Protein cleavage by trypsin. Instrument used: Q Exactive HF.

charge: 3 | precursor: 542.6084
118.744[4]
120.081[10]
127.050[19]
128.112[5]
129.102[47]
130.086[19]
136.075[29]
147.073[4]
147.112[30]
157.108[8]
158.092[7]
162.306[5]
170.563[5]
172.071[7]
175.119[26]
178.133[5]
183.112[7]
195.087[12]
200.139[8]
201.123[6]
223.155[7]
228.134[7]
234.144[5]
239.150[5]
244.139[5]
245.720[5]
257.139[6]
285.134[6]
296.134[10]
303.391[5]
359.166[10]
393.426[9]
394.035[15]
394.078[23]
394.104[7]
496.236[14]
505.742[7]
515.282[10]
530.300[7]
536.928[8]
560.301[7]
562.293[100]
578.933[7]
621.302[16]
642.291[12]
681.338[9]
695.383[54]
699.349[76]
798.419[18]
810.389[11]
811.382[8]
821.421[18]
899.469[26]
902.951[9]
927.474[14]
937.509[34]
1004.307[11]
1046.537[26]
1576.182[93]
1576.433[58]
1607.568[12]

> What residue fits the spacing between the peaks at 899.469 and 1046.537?
Taking the difference yields 147.068, in agreement with phenylalanine (F), residue mass 147.068.

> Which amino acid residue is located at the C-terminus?
R = arginine.

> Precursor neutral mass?
1624.803 Da, where the mass equals 3 times (m/z − 1.00728).

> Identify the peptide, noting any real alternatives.
1. GNTGHLFTVHSQTAR | 99%

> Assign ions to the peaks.
120.081 → imm(F)
157.108 → y1-H2O+
158.092 → y1-NH3+
172.071 → b2+
175.119 → y1+
296.134 → TGH internal
536.928 → precursor-NH3+++
562.293 → y5+
681.338 → y6-H2O+
699.349 → y6+
798.419 → y7+
810.389 → b8-H2O+
899.469 → y8+
927.474 → b9+
1046.537 → y9+